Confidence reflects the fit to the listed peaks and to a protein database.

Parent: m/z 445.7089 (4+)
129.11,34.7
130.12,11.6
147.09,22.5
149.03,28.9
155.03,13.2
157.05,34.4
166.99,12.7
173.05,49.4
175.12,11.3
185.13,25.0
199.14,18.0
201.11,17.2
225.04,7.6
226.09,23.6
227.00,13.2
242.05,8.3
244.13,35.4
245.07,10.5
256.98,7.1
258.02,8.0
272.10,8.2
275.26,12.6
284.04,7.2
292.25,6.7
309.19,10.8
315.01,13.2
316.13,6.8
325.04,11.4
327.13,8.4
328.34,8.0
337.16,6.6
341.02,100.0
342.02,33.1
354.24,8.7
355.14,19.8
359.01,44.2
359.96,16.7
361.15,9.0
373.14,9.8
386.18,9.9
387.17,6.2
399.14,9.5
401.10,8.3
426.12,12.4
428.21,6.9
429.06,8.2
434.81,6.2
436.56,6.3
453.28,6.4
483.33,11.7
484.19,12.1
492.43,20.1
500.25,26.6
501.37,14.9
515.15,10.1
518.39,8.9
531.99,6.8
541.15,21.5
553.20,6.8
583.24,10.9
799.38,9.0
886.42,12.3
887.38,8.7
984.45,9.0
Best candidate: AEDGAAPSPSSET[+79.9663]PKKK (0.55); else AEDGAAPS[+79.9663]PSSETPKKK (0.40)
Too few site-determining ions to place the modification firmly.
From protein: Myristoylated alanine-rich C-kinase substrate (Marcks, P30009)
Location: 131-147
Organism: Rattus norvegicus
Observed mass: 1778.806 Da
Explained peaks, taking the likeliest candidate: 341.02 is b8-H2O++ or y5++ | 173.05 is a2+ | 129.11 is y1-H2O+ | 500.25 is y4+ | 147.09 is y1+ | 541.15 is y9++ or b12-H2O++ | 355.14 is b4-H2O+ | 201.11 is b2+ | 275.26 is y2+ | 426.12 is b5-H2O+ | 886.42 is y8-H3PO4+ | 515.15 is b6+ | 386.18 is y3-NH3+ | 373.14 is b4+ | 399.14 is b9++ | 799.38 is y7-H3PO4+ | 984.45 is y8+ | 887.38 is y8-H3PO4+ iso1 | 292.25 is y5-H3PO4++

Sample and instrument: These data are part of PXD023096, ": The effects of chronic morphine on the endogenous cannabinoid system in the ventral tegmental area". The sample under study is from Rattus norvegicus. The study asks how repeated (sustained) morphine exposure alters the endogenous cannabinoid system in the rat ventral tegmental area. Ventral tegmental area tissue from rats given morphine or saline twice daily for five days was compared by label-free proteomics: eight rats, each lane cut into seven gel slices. The sample: strain: Sprague Dawley; material: ventral tegmental area tissue; extract: RIPA lysate, SDS-PAGE in-gel trypsin digest. The peptides were measured on Orbitrap Fusion Lumos. The fragment scans are low resolution (about ±0.5 m/z).